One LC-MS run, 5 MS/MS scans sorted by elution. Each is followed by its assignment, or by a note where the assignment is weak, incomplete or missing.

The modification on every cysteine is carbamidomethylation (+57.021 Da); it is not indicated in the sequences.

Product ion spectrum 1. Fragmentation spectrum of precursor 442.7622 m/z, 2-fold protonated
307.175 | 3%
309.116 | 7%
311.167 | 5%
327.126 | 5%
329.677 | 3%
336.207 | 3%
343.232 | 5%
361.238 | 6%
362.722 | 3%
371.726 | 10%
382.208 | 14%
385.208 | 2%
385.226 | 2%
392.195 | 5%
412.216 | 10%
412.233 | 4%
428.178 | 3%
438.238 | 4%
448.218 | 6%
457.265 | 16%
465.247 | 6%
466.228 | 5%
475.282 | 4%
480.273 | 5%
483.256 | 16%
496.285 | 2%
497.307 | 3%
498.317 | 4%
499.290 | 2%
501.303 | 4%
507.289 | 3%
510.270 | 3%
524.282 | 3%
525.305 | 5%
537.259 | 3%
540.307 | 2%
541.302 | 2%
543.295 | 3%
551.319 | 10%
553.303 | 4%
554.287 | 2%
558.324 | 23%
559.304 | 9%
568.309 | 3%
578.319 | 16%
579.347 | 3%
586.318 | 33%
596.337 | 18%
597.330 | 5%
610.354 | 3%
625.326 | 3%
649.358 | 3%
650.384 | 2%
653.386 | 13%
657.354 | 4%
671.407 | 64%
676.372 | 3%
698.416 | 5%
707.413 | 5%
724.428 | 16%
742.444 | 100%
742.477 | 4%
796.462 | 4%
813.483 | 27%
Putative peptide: not identified
Neutral mass: 883.510 Da

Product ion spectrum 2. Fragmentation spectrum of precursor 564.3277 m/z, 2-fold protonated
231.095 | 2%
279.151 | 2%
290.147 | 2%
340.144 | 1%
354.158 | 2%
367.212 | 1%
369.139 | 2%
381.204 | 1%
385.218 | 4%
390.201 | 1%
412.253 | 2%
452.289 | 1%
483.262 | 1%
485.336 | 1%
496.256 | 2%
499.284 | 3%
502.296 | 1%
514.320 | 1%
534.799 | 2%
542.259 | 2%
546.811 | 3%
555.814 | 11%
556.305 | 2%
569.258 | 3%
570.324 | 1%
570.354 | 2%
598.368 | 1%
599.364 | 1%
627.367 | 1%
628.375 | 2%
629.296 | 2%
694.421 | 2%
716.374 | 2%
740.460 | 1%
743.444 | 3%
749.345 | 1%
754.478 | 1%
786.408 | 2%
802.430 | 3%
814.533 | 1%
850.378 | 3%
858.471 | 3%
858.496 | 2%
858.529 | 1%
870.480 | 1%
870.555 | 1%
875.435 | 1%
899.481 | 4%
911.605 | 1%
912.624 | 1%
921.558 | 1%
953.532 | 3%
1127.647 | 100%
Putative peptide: RIDQLLVDR
Match confidence: 60%
Close rivals: none of these, probability 40%
Neutral mass: 1126.641 Da
Explained peaks: [(290.147, "y2"), (367.212, "b3-H2O"), (385.218, "b3"), (496.256, "b4-NH3"), (502.296, "y4"), (555.814, "precursor-NH3²⁺"), (743.444, "y6"), (858.471, "y7"), (953.532, "b8"), (1127.647, "precursor")]

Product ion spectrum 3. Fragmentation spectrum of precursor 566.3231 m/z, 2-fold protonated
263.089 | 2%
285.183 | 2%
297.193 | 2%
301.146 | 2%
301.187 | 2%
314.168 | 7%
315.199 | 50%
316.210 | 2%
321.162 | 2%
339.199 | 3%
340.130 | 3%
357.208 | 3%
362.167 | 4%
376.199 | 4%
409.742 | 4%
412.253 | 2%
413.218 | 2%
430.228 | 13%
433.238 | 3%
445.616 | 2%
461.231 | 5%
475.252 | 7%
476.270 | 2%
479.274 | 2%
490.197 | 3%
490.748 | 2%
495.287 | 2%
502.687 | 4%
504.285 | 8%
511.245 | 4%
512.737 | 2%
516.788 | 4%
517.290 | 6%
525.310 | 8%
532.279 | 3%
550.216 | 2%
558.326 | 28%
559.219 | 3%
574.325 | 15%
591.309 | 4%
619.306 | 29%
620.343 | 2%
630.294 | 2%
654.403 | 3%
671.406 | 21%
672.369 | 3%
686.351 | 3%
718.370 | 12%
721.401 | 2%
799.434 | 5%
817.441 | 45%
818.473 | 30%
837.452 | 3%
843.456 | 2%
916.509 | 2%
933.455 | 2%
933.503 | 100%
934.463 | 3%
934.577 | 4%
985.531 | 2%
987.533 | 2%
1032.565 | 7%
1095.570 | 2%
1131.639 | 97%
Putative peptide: not identified
Neutral mass: 1130.632 Da

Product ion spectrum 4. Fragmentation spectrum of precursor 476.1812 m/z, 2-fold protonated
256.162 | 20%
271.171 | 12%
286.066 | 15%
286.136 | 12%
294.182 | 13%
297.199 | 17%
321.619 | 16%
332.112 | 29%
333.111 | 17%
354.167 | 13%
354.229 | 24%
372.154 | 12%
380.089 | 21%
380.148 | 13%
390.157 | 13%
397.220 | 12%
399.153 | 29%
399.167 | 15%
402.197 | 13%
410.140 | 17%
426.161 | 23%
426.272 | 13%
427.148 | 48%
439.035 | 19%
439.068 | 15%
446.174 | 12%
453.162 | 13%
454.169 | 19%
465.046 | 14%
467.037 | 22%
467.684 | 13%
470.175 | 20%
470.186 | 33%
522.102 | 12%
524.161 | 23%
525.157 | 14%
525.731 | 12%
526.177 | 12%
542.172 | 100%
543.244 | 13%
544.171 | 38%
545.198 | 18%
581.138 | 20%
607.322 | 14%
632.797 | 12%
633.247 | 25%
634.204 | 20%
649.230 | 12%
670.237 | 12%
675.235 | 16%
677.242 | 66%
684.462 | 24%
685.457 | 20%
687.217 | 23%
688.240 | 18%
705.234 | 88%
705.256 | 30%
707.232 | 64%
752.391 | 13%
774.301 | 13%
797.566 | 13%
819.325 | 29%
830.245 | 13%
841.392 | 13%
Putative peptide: unknown
Neutral mass: 950.348 Da

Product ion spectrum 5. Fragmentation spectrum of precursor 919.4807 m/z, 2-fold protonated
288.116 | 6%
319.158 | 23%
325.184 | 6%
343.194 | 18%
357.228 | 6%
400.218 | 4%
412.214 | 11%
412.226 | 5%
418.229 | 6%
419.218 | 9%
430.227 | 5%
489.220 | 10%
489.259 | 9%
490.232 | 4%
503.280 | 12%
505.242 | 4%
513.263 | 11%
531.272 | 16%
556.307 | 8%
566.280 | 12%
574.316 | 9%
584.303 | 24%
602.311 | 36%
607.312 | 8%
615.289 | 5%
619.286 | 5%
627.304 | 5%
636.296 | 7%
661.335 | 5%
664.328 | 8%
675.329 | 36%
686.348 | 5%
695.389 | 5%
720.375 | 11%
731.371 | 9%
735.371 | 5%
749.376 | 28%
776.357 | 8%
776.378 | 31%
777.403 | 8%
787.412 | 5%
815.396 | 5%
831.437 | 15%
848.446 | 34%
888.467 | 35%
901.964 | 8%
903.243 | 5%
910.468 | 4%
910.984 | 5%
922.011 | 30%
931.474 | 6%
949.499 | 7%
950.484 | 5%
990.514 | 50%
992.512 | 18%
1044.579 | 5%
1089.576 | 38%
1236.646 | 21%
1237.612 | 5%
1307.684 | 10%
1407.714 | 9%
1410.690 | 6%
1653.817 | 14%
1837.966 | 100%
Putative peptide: no confident match
Neutral mass: 1836.947 Da

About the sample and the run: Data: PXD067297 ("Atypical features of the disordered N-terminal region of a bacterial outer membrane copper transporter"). The analysed material came from Caulobacter vibrioides NA1000. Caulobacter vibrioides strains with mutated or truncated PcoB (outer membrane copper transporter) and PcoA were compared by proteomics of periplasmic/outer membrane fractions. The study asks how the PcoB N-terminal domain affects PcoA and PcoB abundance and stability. Periplasmic/OM extraction with Zwittergent, FASP digestion with trypsin or trypsin/Glu-C, nanoElute C18 column, timsTOF Pro PASEF, Mascot search. Sample conditions: strain: NA1000; medium: PYE. Proteolysis: trypsin. Instrument: timsTOF Pro.